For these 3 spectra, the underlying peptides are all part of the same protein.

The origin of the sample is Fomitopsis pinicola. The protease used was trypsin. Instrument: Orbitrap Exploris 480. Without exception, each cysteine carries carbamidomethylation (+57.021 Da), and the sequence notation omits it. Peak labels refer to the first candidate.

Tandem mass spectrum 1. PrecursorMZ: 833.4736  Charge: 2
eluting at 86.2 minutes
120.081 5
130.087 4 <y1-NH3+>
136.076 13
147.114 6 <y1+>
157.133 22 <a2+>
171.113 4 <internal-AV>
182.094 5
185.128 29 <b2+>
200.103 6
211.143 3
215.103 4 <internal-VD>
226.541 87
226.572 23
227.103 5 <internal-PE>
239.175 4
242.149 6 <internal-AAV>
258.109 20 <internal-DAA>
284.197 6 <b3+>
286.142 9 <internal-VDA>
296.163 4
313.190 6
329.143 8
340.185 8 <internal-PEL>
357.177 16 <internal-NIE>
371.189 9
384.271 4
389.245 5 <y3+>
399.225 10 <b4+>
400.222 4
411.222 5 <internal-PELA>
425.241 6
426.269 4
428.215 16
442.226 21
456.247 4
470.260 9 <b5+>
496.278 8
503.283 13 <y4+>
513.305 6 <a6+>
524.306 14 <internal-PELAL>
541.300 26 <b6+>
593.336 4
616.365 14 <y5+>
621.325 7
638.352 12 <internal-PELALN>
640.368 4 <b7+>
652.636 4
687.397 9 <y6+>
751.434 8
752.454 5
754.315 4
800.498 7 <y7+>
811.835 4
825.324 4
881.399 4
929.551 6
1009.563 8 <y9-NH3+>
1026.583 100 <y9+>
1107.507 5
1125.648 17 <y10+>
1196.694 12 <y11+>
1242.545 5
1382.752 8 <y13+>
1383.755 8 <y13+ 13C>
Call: ALVDAAVPELALNIEK
Reliability: 99%

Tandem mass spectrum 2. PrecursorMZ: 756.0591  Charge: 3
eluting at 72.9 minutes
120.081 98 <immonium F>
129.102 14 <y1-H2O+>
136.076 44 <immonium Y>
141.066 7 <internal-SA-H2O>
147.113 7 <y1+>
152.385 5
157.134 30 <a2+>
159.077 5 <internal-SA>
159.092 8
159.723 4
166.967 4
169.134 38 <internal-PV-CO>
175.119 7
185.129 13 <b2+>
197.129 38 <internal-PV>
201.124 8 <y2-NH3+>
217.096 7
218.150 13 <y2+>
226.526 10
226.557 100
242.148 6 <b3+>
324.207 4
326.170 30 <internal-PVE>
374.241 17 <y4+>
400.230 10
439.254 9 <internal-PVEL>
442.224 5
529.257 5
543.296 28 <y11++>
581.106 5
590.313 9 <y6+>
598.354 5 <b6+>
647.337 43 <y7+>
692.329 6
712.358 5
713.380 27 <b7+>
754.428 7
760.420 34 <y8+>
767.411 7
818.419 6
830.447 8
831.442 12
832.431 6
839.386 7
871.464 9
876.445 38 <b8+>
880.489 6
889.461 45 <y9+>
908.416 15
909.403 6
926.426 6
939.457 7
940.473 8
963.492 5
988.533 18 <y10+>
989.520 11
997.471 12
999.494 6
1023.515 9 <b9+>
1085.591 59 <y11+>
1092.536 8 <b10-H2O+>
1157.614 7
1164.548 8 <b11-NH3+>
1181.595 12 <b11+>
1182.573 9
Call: AIGKDIDYFSAPVELGTDGVAK
Reliability: 99%

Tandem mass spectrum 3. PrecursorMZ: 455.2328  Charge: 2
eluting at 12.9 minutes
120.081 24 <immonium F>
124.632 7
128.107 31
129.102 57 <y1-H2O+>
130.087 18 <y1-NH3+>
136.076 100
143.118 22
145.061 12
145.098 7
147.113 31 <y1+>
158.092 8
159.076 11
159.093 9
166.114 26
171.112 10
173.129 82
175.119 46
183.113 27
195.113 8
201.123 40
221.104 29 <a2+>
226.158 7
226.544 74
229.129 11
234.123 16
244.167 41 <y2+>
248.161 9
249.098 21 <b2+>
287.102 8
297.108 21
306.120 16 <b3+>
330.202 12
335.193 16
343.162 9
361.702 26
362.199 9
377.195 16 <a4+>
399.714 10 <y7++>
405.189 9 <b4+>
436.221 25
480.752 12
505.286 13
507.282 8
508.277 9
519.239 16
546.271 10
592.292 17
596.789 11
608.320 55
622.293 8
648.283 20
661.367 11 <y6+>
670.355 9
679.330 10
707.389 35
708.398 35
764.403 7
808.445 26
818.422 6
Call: (pyro)-QHGVFNPK
Reliability: 99%

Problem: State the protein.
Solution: Malate dehydrogenase (FOMPIDRAFT_1024432, S8FKK1, Fomitopsis schrenkii).

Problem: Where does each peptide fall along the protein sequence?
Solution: QHGVFNPK (128-135), AIGKDIDYFSAPVELGTDGVAK (268-289), ALVDAAVPELALNIEK (302-317).

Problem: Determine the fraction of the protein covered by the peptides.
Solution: 46 of 327 residues, which is 14%.